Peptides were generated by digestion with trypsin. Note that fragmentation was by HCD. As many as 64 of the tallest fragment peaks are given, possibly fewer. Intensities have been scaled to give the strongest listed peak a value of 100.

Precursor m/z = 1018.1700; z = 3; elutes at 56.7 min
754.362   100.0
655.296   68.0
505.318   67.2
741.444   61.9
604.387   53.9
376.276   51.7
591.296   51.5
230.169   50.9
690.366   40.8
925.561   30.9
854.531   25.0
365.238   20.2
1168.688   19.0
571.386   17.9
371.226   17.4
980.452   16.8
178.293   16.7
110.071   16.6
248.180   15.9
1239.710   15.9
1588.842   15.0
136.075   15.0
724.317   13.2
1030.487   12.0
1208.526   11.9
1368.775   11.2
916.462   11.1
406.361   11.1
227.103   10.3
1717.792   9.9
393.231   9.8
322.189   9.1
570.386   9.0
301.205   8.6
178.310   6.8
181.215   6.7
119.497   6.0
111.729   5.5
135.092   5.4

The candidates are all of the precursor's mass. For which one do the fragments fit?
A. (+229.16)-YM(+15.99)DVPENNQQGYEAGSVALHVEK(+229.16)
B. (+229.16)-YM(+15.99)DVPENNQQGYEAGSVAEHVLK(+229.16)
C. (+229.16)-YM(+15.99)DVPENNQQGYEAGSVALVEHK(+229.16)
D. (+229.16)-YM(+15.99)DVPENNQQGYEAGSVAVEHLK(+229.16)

The answer is A, (+229.16)-YM(+15.99)DVPENNQQGYEAGSVALHVEK(+229.16). For the b and y ions, the match counts are 16 for A, 12 for B, 14 for C and 12 for D.

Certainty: almost certain
Fragment matches: {"immonium H": 110.07, "immonium Y": 136.08, "internal PE": 227.10, "cleaved tag": 230.17, "internal ALH": 322.19, "a1+": 365.24, "y4++": 371.23, "y1+": 376.28, "b1+": 393.23, "y2+": 505.32, "b3-CH4SO+": 591.30, "y3+": 604.39, "b3+": 655.30, "b4-CH4SO+": 690.37, "y4+": 741.44, "b4+": 754.36, "y5+": 854.53, "b6-CH4SO+": 916.46, "y6+": 925.56, "b6+": 980.45, "y9+": 1168.69, "b8+": 1208.53, "y10+": 1239.71, "y11+": 1368.78, "y13+": 1588.84}